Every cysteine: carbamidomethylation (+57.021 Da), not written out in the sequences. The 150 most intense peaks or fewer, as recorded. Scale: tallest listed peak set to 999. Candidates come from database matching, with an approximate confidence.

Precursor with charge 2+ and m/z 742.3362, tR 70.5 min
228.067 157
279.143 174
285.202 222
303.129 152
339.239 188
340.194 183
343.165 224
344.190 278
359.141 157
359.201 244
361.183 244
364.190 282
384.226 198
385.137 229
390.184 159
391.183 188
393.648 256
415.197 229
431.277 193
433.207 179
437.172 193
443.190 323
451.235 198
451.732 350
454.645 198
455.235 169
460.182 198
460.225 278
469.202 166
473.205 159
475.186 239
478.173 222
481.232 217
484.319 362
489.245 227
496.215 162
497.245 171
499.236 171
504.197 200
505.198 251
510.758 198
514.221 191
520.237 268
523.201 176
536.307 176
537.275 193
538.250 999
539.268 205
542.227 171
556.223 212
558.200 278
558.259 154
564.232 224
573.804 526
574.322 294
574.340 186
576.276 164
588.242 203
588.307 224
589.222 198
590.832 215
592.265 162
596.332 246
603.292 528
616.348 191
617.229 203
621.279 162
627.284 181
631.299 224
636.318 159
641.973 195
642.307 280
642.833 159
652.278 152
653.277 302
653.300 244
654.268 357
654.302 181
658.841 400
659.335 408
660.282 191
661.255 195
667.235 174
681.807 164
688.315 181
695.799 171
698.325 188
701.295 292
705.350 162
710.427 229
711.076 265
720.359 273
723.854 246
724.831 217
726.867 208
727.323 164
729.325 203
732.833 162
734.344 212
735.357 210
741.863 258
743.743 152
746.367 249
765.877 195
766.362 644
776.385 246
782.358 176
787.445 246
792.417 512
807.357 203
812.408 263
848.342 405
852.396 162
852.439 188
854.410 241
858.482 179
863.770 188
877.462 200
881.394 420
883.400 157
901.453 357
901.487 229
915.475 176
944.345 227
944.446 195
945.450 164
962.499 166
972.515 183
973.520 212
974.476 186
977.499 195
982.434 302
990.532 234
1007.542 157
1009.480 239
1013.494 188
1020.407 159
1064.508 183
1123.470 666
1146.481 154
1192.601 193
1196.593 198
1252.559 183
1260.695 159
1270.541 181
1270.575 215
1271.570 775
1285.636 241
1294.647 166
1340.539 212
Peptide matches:
1. NVFNQDLDFDEK 0.99
Mods: none | Molecular formula: C65H94N16O24 | Monoisotopic mass: 1482.6627 Da | Mass error: -3.3 ppm | Bond coverage: 7 of 11 | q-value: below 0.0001 | Stretches of unproven order: N1-V2, N4-Q5, D10-K12
Ions assigned: b3 361.18, y3 391.18, y8-18^2+ 496.22, y4-18 520.24, y4 538.25, b5 603.29, y5 653.28, b6-17 701.30, y6 766.36, y7 881.39, y9 1123.47, y10-18 1252.56, y10 1270.58

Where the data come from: Sample organism: Schizosaccharomyces pombe 927. Experimental condition: material: mitochondria; extract: anti-cMyc immunoprecipitate. The protein sample was treated with trypsin for digestion. The instrument was timsTOF Pro.